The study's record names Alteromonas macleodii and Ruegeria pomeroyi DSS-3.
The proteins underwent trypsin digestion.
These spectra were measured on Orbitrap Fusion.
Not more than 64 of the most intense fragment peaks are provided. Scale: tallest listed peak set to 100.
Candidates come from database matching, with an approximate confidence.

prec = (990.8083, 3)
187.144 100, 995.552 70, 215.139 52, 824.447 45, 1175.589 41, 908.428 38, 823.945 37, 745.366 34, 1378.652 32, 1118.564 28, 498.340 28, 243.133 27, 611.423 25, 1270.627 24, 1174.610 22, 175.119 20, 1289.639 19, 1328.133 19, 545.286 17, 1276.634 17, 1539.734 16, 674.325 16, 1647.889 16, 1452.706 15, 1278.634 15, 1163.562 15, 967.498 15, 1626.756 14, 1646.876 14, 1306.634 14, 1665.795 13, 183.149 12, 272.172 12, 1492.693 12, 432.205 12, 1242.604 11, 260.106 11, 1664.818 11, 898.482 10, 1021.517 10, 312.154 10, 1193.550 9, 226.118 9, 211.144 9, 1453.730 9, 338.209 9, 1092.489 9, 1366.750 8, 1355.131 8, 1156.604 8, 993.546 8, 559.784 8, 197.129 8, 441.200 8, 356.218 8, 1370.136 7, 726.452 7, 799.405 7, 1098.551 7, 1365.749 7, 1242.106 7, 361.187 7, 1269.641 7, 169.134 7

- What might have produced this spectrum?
  TITDGGTEFDRIPAGYTGPLYAEIC[Carbamidomethyl]PR
ID confidence: 90%

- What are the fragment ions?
  y1	175.119
IP-CO internal	183.149
a2	187.144
b2-H2O	197.129
IP internal	211.144
b2	215.139
PAG internal	226.118
EI internal	243.133
y2	272.172
y3	432.205
y4	545.286
y9++	559.784
y5	674.325
y6	745.366
y7	908.428
y17++	967.498
y8	1021.517
y19++	1098.551
y9	1118.564
y10	1175.589
b11	1193.550
y22++	1242.106
y22++ M+1	1242.604
y23++	1270.627
y11	1276.634
a12	1278.634
b12	1306.634
y24++	1328.133
y25-NH3++	1370.136
y25++	1378.652
y15	1664.818

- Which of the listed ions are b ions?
  b2, b11 and b12.

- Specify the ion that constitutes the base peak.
  The ion at m/z 187.144 is a2, corresponding to the first 2 residues (TI), charge 1+, minus CO.

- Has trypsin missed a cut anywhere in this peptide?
  Yes, 1: after R11.